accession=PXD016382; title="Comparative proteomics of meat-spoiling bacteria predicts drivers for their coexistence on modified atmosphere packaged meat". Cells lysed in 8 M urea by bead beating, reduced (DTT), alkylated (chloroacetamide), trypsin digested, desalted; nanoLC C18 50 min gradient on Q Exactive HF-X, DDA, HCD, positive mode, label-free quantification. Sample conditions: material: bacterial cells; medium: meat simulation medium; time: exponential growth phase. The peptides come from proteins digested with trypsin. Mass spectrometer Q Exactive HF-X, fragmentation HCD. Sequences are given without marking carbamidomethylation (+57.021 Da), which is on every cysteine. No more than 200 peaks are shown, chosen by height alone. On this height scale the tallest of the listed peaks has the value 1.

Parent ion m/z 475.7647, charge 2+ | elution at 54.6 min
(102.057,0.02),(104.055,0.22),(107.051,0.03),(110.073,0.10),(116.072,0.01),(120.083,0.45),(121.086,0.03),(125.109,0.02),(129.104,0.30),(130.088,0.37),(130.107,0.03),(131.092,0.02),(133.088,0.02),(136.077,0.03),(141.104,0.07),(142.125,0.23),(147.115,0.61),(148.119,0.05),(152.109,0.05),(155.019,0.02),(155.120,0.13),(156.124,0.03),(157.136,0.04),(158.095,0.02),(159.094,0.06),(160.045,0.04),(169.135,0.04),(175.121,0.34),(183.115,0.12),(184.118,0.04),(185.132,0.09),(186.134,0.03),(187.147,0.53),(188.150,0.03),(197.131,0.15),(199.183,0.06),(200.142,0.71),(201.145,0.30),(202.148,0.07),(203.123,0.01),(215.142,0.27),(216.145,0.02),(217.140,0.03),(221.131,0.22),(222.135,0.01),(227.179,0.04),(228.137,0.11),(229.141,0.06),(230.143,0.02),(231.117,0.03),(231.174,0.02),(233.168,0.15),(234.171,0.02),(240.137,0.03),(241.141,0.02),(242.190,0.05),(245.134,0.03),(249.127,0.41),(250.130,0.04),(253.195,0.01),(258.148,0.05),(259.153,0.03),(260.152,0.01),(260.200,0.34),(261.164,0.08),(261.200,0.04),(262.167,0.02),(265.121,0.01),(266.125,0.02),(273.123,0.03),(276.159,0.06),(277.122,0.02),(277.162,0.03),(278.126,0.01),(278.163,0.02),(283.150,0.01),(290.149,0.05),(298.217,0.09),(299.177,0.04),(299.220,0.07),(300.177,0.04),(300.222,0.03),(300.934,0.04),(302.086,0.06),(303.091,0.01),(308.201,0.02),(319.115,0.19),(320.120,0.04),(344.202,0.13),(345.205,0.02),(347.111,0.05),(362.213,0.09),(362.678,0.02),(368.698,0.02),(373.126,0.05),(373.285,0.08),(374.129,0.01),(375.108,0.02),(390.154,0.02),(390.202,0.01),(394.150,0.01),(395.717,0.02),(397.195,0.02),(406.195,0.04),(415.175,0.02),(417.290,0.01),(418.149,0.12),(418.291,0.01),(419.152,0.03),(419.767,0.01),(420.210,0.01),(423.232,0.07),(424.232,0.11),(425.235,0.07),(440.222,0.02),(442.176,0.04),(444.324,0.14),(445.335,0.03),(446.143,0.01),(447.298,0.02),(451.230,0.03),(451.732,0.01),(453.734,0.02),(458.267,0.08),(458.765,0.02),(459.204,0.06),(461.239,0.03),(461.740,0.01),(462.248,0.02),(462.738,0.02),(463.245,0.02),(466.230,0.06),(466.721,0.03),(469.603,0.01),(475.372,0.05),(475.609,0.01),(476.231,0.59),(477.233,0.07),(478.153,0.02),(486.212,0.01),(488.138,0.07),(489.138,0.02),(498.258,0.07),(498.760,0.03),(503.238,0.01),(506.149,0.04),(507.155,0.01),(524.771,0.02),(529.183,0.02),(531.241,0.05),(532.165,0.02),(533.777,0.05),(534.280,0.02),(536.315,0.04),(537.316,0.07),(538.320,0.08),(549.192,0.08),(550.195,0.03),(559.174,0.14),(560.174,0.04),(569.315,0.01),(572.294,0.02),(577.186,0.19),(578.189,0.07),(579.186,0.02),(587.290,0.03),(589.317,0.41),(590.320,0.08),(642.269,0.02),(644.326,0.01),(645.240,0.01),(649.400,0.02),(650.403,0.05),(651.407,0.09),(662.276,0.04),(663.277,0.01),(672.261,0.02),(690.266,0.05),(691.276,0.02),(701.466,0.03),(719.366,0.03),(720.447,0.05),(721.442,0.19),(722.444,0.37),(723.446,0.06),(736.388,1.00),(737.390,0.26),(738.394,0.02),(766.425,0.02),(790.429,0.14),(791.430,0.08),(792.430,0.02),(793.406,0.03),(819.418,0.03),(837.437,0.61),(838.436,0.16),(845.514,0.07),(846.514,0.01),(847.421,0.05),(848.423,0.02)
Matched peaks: 175.121 -> y1, 290.149 -> y2, 589.317 -> y4, 736.388 -> y5, 368.698 -> y5++, 837.437 -> y6, 215.142 -> b2, 362.213 -> b3, 158.095 -> y1-NH3, 273.123 -> y2-NH3, 459.204 -> y3-NH3, 572.294 -> y4-NH3, 719.366 -> y5-NH3, 197.131 -> b2-H2O, 344.202 -> b3-H2O, 187.147 -> a2, 120.083 -> imm. F, 159.094 -> imm. W, 121.086 -> imm. F isotope, 188.150 -> a2 isotope, 216.145 -> b2 isotope, 345.205 -> b3-H2O isotope, 590.320 -> y4 isotope, 737.390 -> y5 isotope, 738.394 -> y5 2nd isotope, 838.436 -> y6 isotope
Call: ITFLWDR, very high, 98%
Formula: C46H67N11O11; Mass error: +13.3 ppm; Intensity explained: 30%; Cleavages seen: 5 of 6; Measured neutral mass: 949.515 Da; Residues whose order the peaks leave open: L4-W5
Further peaks fit a co-eluting peptide: NIALLFEK/2 at m/z 474.29, with 147.115 -> y1, 228.137 -> b2, 276.159 -> y2, 299.177 -> b3, 423.232 -> y3, 536.315 -> y4, 649.400 -> y5